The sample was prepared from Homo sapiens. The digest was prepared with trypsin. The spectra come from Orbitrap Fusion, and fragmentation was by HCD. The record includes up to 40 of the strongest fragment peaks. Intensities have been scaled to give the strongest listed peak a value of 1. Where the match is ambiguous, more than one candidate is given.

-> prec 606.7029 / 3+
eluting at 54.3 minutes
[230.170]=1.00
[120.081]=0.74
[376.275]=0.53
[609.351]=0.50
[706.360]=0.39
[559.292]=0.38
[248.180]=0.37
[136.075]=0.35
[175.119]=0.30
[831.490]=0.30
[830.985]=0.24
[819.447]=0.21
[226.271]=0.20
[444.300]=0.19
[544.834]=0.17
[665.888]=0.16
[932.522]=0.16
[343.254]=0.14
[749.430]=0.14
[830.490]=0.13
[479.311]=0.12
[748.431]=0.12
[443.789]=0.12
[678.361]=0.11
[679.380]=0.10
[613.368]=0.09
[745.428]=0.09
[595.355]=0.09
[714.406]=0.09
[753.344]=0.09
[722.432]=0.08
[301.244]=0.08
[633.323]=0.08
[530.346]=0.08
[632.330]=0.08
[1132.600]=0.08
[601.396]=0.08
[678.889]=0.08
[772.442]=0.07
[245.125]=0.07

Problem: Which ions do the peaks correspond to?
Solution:
| m/z | ion |
|---|---|
| 175.119 | y1 +R |
| 601.396 | y5 |
| 932.522 | y8 +AME |
| 1132.600 | y10 +AE |
| 745.428 | y11^2 +K(tmt) |
| 443.789 | b4^2 |
| 479.311 | b5^2 +A |
| 544.834 | b6^2 +M |
| 609.351 | b7^2 +E |
| 665.888 | b8^2 +I |
| 722.432 | b9^2 +L |
| 245.125 | y2-17 |
| 301.244 | a1 |
| 230.170 | intact tag |

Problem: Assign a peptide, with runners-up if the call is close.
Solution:
* (tmt)-VK(tmt)AEAMEILLSR | 0.99

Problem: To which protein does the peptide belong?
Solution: Spermatogenesis-associated serine-rich protein 2 (SPATS2, Q86XZ4), residues 295 to 306.